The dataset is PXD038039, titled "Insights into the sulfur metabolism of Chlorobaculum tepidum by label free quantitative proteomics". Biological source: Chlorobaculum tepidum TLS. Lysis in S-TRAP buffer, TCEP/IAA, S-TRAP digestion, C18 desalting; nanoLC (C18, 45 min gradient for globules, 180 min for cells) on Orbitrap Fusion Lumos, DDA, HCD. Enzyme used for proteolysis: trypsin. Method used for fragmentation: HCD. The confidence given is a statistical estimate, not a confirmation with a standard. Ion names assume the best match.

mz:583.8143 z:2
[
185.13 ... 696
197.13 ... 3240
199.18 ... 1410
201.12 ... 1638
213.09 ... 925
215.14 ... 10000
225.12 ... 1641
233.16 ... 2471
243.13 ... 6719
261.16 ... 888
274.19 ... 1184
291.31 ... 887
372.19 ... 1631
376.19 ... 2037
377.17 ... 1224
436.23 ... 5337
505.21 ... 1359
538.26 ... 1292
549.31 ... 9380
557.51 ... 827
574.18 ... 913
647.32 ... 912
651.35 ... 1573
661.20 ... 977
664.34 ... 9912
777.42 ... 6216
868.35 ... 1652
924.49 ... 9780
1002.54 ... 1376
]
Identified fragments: a2 at 215.14 | b2-H2O at 225.12 | internal-LF-CO at 233.16 | b2 at 243.13 | internal-LF at 261.16 | b3-H2O at 372.19 | internal-FLD at 376.19 | y4 at 436.23 | y5 at 549.31 | y6-NH3 at 647.32 | y6 at 664.34 | y7 at 777.42 | y8 at 924.49
Plausible peptides: {"ELFLDIGGFR": 0.99}
Mods: none; Share of listed intensity explained: 76%; Backbone bonds with an ion: 5 of 9; Taxon: Chlorobaculum tepidum